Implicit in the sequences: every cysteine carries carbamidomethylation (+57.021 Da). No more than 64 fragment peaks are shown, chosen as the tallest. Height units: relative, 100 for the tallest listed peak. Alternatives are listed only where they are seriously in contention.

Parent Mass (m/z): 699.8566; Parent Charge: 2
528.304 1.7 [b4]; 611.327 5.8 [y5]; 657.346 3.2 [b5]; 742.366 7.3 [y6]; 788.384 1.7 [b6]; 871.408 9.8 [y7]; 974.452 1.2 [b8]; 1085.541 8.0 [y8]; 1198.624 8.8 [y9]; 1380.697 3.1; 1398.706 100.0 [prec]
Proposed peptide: AEIK[+86.0368]EMGEIHR [90%]
Mods: hydroxyisobutyrylation on K4 | Mass error: +1.0 ppm | Bonds covered: 6 of 10 | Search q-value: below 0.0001

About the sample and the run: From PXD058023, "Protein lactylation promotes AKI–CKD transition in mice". The sample derives from Mus musculus. Recorded for this sample: material: kidney. The protease used was trypsin. The spectra were recorded on timsTOF Pro. Fragment m/z values are singly charged equivalents where a charge could be assigned, and as recorded otherwise.